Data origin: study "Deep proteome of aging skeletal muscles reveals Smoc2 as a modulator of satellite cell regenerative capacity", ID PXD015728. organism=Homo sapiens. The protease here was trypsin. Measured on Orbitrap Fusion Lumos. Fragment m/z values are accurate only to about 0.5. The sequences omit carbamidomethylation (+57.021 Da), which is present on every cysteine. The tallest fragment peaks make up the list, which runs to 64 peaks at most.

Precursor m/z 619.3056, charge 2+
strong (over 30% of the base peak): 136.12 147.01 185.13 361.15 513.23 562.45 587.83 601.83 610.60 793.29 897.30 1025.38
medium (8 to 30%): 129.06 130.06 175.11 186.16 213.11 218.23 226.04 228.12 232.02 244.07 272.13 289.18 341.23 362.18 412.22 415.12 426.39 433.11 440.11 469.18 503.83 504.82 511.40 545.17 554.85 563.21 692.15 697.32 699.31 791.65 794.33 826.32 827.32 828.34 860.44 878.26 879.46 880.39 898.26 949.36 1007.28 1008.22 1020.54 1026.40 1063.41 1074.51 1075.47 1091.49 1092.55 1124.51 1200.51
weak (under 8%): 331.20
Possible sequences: {"IVQAEGEAEAAK plus a sodium ion in place of a proton (+21.982 Da), site not determined": "good"}
Organism: Homo sapiens | Precursor neutral mass: 1236.597 Da
Peak assignments: y1-H2O = 129.06, y1 = 147.01, a2 = 185.13, b2 = 213.11, y2 = 218.23, y3-NH3 = 272.13, y3 = 289.18, b3 = 341.23, b4 = 412.22, y4 = 440.11, y10^2 or a5 = 513.23, parent-H2O^2 = 610.60, y7 = 697.32, a7 = 699.31, y8 = 826.32, y9 = 897.30, y9 13C = 898.26, b9 = 949.36, b10 = 1020.54, y10 = 1025.38, y10 13C = 1026.40, a11 = 1063.41, b11-NH3 = 1074.51, b11-NH3 13C = 1075.47, b11 = 1091.49, b11 13C = 1092.55, y11 = 1124.51